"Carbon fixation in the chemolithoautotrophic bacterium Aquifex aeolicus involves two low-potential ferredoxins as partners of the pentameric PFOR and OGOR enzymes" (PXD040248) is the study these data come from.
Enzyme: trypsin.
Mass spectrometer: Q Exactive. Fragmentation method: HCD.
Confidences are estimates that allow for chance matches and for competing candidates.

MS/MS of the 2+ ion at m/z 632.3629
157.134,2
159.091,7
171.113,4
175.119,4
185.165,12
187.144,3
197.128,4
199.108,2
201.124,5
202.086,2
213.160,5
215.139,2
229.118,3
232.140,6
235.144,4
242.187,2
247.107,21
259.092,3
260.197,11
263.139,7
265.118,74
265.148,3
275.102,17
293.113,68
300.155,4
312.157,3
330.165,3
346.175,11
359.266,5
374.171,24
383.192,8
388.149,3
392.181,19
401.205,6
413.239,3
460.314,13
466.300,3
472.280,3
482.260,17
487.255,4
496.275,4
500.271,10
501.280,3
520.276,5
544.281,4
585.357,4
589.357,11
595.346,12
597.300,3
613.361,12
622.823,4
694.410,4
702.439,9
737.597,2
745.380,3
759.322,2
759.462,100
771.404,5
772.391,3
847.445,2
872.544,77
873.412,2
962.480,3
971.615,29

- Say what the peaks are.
  260.197,y2 +IK
359.266,y3 +V
460.314,y4 +T
589.357,y5 +E
702.439,y6 +L
759.462,y7 +G
872.544,y8 +L
971.615,y9 +V
293.113,b2 +EY
392.181,b3 +V
242.187,y2-H2O
275.102,b2-H2O
374.171,b3-H2O
487.255,b4-H2O
544.281,b5-H2O
265.118,a2
171.113,int LG
185.165,int VL-CO
201.124,int TV
213.160,int VL
235.144,int YV-CO
263.139,int YV
300.155,int GLE
312.157,int ETV-H2O
330.165,int ETV
401.205,int GLET
413.239,int LGLE

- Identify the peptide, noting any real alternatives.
  EYVLGLETVIK
Estimated confidence: very high, 99%

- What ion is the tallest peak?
  The peak at m/z 759.462 is the ion y7, which here means the last 7 residues (GLETVIK), charge 1+.

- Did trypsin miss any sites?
  No, none.

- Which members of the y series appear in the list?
  y2, y3, y4, y5, y6, y7, y8 and y9.